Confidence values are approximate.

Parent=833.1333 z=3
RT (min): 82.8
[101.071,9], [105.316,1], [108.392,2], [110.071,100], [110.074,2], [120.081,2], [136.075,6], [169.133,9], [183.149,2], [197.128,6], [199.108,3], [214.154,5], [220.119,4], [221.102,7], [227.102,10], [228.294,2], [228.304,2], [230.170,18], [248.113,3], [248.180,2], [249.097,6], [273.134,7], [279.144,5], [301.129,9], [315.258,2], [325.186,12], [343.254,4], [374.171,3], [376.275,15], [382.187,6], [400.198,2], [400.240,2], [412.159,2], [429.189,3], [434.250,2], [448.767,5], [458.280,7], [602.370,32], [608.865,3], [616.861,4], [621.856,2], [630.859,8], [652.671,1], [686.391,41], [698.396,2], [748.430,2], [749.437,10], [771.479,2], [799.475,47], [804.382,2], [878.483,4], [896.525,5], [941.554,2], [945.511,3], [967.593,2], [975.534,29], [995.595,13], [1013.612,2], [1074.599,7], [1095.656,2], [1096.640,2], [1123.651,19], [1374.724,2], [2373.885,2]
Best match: [+229.1629]-LDLDIPVQHYVPEFPEK[+229.1629]
Posterior probability: 0.99
Mods: a TMT 6/10/11-plex tag on the N-terminus and a TMT 6/10/11-plex tag on K17
Formula: C112[13C]8H183N23[15N]2O32
Calculated monoisotopic mass: 2496.3670 Da
Intensity explained: 84%
Cleavages seen: 14 of 16
Organism: Oryctolagus cuniculus
Precursor neutral mass: 2496.378 Da
Stretches of unproven order: L3-D4, P15-E16
Labelled peaks: 110.071 (H immonium), 799.475 (b5), 686.391 (b4), 602.370 (y3), 975.534 (y6), 1123.651 (b8), 230.170 (whole tag), 376.275 (y1), 995.595 (b7), 325.186 (PVQ internal), 749.437 (y4), 227.102 (PE internal), 101.071 (Q immonium), 301.129 (HY internal), 169.133 (PV-CO internal), 630.859 (b9 2+), 273.134 (HY-CO internal), 458.280 (b2), 1074.599 (y7), 197.128 (PV internal), 136.075 (Y immonium), 896.525 (b6), 343.254 (b1), 878.483 (y5), 429.189 (QHY internal), 374.171 (PEF internal), 199.108 (PE-CO internal), 1095.656 (a8), 400.198 (HYV internal), 771.479 (a5), 315.258 (a1), 1374.724 (y9), 120.081 (F immonium), 621.856 (b9-H2O 2+)

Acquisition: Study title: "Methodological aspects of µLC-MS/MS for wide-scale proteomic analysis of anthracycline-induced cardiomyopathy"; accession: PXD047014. Sample: Oryctolagus cuniculus. The protein sample was treated with trypsin for digestion. Instrument = Q Exactive; fragmentation = HCD.